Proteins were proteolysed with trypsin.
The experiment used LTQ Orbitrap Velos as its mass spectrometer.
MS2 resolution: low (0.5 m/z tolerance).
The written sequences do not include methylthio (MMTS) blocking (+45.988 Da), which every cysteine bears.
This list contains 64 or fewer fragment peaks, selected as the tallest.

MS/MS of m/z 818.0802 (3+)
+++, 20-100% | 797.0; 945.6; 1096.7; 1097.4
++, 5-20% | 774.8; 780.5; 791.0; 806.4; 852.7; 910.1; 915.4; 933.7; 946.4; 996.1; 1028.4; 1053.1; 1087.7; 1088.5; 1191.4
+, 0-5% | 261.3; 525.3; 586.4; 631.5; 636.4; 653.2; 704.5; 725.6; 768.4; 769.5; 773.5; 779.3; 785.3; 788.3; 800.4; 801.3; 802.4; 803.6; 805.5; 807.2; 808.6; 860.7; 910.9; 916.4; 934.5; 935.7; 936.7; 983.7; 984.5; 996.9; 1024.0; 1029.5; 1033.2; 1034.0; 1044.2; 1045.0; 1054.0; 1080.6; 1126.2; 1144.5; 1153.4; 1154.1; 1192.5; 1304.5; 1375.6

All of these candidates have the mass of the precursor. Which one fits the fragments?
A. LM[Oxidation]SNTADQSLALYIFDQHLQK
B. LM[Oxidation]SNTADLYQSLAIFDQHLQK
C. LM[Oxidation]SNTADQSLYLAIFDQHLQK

Candidate A: LM[Oxidation]SNTADQSLALYIFDQHLQK.

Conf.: 99%
Labelled peaks:
653.2,y5
768.4,y6
779.3,y13-H2O++
910.1,y15++
915.4,y7
916.4,y7 iso1
945.6,y16++
996.1,y17++
1028.4,y8
1029.5,y8 iso1
1053.1,y18++
1087.7,y19-H2O++
1096.7,y19++
1144.5,b20-H2O++
1191.4,y9
1192.5,y9 iso1
1375.6,y11